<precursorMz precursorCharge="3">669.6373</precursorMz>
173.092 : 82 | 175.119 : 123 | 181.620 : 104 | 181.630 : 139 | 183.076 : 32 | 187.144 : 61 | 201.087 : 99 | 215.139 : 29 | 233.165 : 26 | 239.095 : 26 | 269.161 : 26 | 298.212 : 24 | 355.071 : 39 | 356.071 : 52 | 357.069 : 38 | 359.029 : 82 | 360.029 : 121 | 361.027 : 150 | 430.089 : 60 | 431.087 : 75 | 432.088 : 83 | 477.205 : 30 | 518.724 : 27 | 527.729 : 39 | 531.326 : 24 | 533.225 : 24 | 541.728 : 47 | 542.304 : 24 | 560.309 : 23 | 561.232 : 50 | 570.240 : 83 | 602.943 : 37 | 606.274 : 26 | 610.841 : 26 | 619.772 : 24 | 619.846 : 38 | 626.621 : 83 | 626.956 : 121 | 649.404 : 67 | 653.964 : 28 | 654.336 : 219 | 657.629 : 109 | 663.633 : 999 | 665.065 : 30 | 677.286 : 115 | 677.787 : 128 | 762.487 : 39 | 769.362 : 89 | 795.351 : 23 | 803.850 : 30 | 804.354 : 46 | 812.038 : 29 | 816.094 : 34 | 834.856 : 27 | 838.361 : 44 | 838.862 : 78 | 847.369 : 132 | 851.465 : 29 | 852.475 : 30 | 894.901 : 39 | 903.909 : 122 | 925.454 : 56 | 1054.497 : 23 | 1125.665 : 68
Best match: EALSSWLQEGVDGFQFR plus a calcium ion in place of two protons (+37.947 Da), site not determined (40%) / anything else (60%)
Measured neutral mass: 2005.890 Da
Identified fragments: 175.119 (y1), 654.336 (y5), 769.362 (y6), 925.454 (y8), 803.850 (y13++), 847.369 (y14++), 903.909 (y15++), 602.943 (y15+++), 626.621 (y16+++), 201.087 (b2), 838.361 (y14-H2O++), 838.862 (y14-NH3++), 894.901 (y15-H2O++), 183.076 (b2-H2O), 173.092 (a2), 663.633 (prec-H2O+++), 626.956 (y16+++ isotope), 804.354 (y13++ isotope)

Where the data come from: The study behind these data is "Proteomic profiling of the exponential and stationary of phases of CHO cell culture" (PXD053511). Source organism: Cricetulus griseus. The sample was digested using trypsin. Instrument = Orbitrap Eclipse; fragmentation = HCD.